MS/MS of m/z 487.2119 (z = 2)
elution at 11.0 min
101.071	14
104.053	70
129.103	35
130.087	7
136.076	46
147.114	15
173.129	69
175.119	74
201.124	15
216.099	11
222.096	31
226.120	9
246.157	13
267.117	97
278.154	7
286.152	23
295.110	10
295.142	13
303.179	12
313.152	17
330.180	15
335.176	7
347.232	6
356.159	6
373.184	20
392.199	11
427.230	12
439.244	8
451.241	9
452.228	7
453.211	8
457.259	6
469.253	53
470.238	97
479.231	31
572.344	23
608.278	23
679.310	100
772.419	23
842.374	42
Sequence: MYAESGGMK
Reliability: 99%
Mods: none
Monoisotopic mass: 972.4045 Da
Error: +4.9 ppm
Share of listed intensity explained: 46%
Bonds covered: 8 of 8
Protein: Mitochondrial phosphate carrier protein 2 (PIC2, P40035)
Location: 155-163
Measured neutral mass: 972.409 Da
Peak labels:
- 104.05: imm. M
- 129.10: y1-H2O
- 130.09: y1-NH3
- 136.08: imm. Y
- 147.11: y1
- 267.12: a2
- 278.15: y2
- 295.11: b2
- 335.18: y3
- 392.20: y4
- 479.23: y5
- 608.28: y6
- 679.31: y7
- 842.37: y8

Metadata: The specimen is from Saccharomyces cerevisiae. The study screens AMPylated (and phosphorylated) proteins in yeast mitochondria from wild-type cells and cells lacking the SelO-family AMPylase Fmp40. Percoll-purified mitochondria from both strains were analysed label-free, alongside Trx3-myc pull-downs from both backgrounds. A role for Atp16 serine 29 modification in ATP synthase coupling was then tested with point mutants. Protease for the digest: trypsin. Fragmentation: HCD.